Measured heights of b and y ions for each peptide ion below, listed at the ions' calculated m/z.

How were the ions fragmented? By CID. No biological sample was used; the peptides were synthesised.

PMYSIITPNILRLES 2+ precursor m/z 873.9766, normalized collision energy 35
[1518.853]=800 y13
[1399.777]=300 b12
[1355.789]=1100 y12
[1268.757]=1100 y11
[1243.676]=500 b11
[1155.673]=8700 y10
[1130.591]=600 b10
[1042.589]=9301 y9
[1017.507]=400 b9
[941.541]=9999 y8
[903.464]=100 b8
[844.489]=300 y7
[825.450]=100 y14++
[821.455]=4799 b14++
[806.412]=2199 b7
[759.930]=400 y13++
[756.934]=900 b13++
[730.446]=500 y6
[705.364]=3100 b6
[700.392]=1100 b12++
[678.398]=100 y12++
[617.362]=1000 y5
[592.280]=1700 b5
[578.340]=100 y10++
[504.278]=800 y4
[479.196]=900 b4
[392.164]=1200 b3

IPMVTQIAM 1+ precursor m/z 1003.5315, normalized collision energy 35
[890.447]=500 y8
[854.480]=6699 b8
[783.443]=9999 b7
[670.359]=8398 b6
[662.354]=200 y6
[563.286]=300 y5
[542.301]=500 b5
[441.253]=600 b4
[342.185]=100 b3

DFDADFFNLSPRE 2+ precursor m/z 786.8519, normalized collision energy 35
[1425.643]=645 b12
[1310.601]=2580 y11
[1269.542]=323 b11
[1195.574]=645 y10
[1172.490]=6450 b10
[1124.537]=1612 y9
[1085.457]=8227 b9
[1009.510]=1451 y8
[972.373]=1936 b8
[862.442]=2580 y7
[858.330]=2741 b7
[729.338]=3225 y12++
[715.373]=4516 y6
[713.325]=9999 b12++
[711.262]=2741 b6
[655.804]=7416 y11++
[601.330]=3225 y5
[598.291]=806 y10++
[564.194]=806 b5
[562.772]=1290 y9++
[505.259]=484 y8++
[488.246]=9838 y4
[449.167]=645 b4
[431.725]=645 y7++
[401.214]=5483 y3
[378.130]=484 b3
[358.190]=2097 y6++
[304.162]=484 y2
[263.103]=323 b2

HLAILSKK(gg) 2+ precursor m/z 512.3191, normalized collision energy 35
[886.572]=1400 y7
[773.488]=9999 y6
[763.482]=900 b7
[702.451]=2600 y5
[635.388]=400 b6
[589.367]=2500 y4
[548.355]=900 b5
[476.283]=1500 y3
[443.790]=100 y7++
[435.271]=1700 b4
[389.251]=500 y2
[351.729]=100 y5++
[322.187]=1000 b3
[318.197]=100 b6++
[261.156]=1100 y1
[251.150]=5698 b2

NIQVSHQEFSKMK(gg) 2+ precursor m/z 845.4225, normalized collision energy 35
[1462.711]=800 y11
[1429.689]=1200 b12
[1334.652]=1899 y10
[1298.649]=4299 b11
[1235.584]=8300 y9
[1170.554]=2300 b10
[1148.552]=5000 y8
[1083.522]=3999 b9
[1011.493]=1700 y7
[936.453]=3701 b8
[883.434]=2600 y6
[807.411]=3200 b7
[788.401]=9999 y12++
[754.392]=4699 y5
[731.859]=5898 y11++
[715.348]=4299 b12++
[679.352]=1400 b6
[667.830]=1899 y10++
[649.828]=500 b11++
[618.296]=1000 y9++
[607.323]=4199 y4
[585.781]=300 b10++
[574.779]=900 y8++
[542.293]=600 b5
[520.291]=2199 y3
[506.250]=100 y7++
[468.730]=700 b8++
[455.261]=1100 b4
[442.221]=300 y6++
[392.196]=5898 y2
[356.193]=2600 b3
[340.180]=800 b6++
[261.156]=2600 y1

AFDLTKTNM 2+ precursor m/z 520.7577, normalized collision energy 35
[891.457]=2600 b8
[822.403]=9999 y7
[777.414]=1100 b7
[707.376]=3300 y6
[676.366]=700 b6
[594.292]=7201 y5
[548.271]=1899 b5
[493.244]=3100 y4
[485.239]=1100 y8++
[447.224]=3100 b4
[446.232]=1200 b8++
[411.705]=400 y7++
[365.149]=700 y3
[334.140]=4799 b3
[264.101]=500 y2
[247.126]=200 y4++
[219.113]=2900 b2
[150.058]=300 y1

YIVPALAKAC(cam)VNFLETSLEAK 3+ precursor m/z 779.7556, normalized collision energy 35
[1151.594]=100 y10
[1096.077]=100 b20++
[1087.597]=100 b10
[1060.558]=100 b19++
[1037.551]=100 y9
[1031.056]=2199 y19++
[996.037]=100 b18++
[981.522]=9999 y18++
[932.995]=200 y17++
[897.477]=200 y16++
[890.483]=300 y8
[840.935]=300 y15++
[805.416]=100 y14++
[724.392]=300 b13++
[705.850]=300 y12++
[657.397]=200 b6
[650.858]=300 b12++
[648.356]=300 y6
[376.223]=600 b3
[277.155]=700 b2

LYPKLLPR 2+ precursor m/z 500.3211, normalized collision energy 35
[723.488]=2600 y6
[626.435]=300 y5
[615.386]=100 b5
[443.779]=600 y7++
[385.256]=600 y3
[362.247]=9999 y6++
[313.721]=400 y5++
[277.155]=400 b2
[272.172]=300 y2
[249.674]=100 y4++

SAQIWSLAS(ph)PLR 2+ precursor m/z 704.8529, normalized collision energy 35
[1234.587]=500 b11
[1122.571]=2300 y9
[1024.450]=900 b9
[1009.487]=8598 y8
[857.452]=4299 b8
[823.407]=9999 y7
[786.414]=2099 b7
[736.375]=2300 y6
[673.330]=4899 b6
[661.337]=2300 y11++
[625.818]=3899 y10++
[623.291]=5898 y5
[586.298]=5800 b5
[552.254]=9799 y4
[505.247]=500 y8++
[412.207]=200 y7++
[400.219]=3501 b4
[385.256]=5800 y3
[288.203]=500 y2
[287.135]=1300 b3